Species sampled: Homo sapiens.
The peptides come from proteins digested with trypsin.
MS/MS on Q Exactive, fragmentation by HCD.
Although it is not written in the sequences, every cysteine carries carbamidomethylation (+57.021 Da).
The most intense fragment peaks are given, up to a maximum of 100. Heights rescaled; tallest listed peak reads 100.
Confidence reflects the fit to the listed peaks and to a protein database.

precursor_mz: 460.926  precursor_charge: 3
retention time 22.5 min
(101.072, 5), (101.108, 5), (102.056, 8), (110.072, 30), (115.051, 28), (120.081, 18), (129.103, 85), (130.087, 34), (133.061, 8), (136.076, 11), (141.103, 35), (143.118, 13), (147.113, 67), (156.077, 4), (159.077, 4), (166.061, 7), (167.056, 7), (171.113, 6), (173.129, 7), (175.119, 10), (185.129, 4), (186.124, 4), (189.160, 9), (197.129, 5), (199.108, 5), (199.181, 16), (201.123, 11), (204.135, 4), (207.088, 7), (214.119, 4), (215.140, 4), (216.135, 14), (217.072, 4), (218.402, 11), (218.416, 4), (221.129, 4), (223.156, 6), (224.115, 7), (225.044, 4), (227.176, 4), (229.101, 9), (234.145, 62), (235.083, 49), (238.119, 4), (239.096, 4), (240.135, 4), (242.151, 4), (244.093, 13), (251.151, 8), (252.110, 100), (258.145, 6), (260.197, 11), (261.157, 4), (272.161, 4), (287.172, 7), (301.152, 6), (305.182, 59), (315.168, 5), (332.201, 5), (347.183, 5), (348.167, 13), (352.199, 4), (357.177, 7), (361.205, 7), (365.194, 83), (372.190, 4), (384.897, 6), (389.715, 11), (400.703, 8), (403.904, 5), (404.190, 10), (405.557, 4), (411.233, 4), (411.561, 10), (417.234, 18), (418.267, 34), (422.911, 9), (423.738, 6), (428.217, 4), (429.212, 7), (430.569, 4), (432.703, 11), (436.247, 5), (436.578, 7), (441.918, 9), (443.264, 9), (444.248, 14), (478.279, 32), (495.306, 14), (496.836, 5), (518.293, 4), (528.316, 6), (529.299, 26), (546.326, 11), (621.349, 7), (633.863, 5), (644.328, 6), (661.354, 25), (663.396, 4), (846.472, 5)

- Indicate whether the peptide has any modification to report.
  Yes, the peptide bears a diglycine remnant of ubiquitin on K5.

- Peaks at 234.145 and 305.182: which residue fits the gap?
  It works out to 71.037, which fits alanine (A) (residue mass 71.037).

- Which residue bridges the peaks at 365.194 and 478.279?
  The distance between the peaks is 113.085, which fits the residue mass of leucine or isoleucine (L/I), 113.084.

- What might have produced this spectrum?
  1. NHIIK(gg)DQLASK (99%)

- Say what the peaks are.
  Q immonium	101.07
K immonium	101.11
H immonium	110.07
y(1)-H2O	129.10
y(1)-NH3	130.09
y(1)	147.11
int AS	159.08
int LA	185.13
int II-CO	199.18
y(4)-NH3^2	201.12
y(2)-H2O	216.14
int HI-CO	223.16
a(2)	224.12
int II	227.18
y(2)	234.15
b(2)-NH3	235.08
int QL	242.15
int DQ	244.09
int HI	251.15
b(2)	252.11
int LAS	272.16
y(3)-H2O	287.17
y(3)	305.18
b(3)-H2O	347.18
b(3)-NH3	348.17
b(5)-NH3^2	352.20
int DQL	357.18
b(3)	365.19
y(4)	418.27
y(10)^3	422.91
int DQLA	428.22
b(4)	478.28
y(5)-H2O	528.32
y(5)-NH3	529.30
y(5)	546.33
y(10)^2	633.86
y(6)-NH3	644.33
y(6)	661.35